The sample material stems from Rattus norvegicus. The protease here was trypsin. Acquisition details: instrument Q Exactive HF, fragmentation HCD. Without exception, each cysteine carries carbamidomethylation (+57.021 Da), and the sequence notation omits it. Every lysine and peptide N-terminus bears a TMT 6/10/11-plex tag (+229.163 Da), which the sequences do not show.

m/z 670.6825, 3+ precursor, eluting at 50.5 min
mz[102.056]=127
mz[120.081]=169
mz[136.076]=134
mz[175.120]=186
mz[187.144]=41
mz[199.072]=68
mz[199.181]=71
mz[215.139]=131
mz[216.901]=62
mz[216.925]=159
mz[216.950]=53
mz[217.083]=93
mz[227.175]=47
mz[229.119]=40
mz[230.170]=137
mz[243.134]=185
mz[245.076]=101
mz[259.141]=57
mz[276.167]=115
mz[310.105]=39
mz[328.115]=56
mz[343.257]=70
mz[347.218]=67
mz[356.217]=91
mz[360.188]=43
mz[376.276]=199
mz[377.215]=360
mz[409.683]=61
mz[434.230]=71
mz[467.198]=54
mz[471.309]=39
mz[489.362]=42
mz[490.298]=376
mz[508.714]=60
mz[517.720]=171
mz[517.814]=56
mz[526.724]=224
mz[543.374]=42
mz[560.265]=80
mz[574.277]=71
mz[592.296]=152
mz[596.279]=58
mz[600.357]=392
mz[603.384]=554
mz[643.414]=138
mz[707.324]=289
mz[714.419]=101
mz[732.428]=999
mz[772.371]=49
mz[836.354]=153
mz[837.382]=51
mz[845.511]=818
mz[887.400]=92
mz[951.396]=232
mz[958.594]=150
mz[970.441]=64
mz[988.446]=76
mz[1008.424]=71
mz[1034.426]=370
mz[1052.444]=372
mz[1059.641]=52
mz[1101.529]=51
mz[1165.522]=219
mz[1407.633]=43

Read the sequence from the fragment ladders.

Precursor m/z 670.6825 at 3+ works out to 2009.026 Da neutral mass.

Stepping through the y ions from the C-terminus, beginning from water plus a proton (19.018):
y1 175.120: +156.102 = R
y2 276.167: +101.047 = T
y3 377.215: +101.048 = T
y4 490.298: +113.083 = L/I
y5 603.384: +113.086 = L/I
y6 732.428: +129.044 = E
y7 845.511: +113.083 = L/I
y8 958.594: +113.083 = L/I
y9 1059.641: +101.047 = T
Subtract the last y ion from the whole peptide (MH+): 950.39 = residues not identified by this step

b ions, from the N-terminus, starting at a proton (1.007):
b2 434.230: +433.223 = a gap that could be G + M(+15.99), after taking off the terminal +229.16
b4 592.296: +158.066 = a gap that could be A + S, or G + T
b5 707.324: +115.028 = D
b7 951.396: +244.072 = a gap that could be D + E, or M(+15.99) + P
b8 1052.444: +101.048 = T
b9 1165.522: +113.078 = L/I

These steps get as far as [433.223][158.066]D[244.072]TLLELLTTR, leaving the gaps open. Each L may be isoleucine.

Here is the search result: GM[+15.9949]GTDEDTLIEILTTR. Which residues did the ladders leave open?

[+229.1629]-GM[+15.9949] weighs 433.220, for the gap of 433.223.
GT weighs 158.069, for the gap of 158.066.
ED weighs 244.070, for the gap of 244.072.
Peptide mass: 2009.019 Da (calculated).

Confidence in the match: 99%
Peak identities: y6 (732.43) | y7 (845.51) | y5 (603.38) | y4 (490.30) | b8 (1052.44) | b8-H2O (1034.43) | y3 (377.22) | b5 (707.32) | b7 (951.40) | b9 (1165.52) | y1 (175.12) | int. IE (243.13) | b4 (592.30) | y8 (958.59) | tag ion (230.17) | int. TL (215.14) | imm. E (102.06) | y2 (276.17) | int. DE (245.08) | y6-H2O (714.42) | int. TD (217.08) | b7-CH4SO (887.40) | int. LIE (356.22) | b8-CH4SO (988.45) | int. LI-CO (199.18) | b2 (434.23) | int. TD-H2O (199.07) | y2-NH3 (259.14) | y9 (1059.64) | b9-CH4SO (1101.53) | b6-CH4SO (772.37) | int. LI (227.18) | y3-NH3 (360.19) | int. TL-CO (187.14)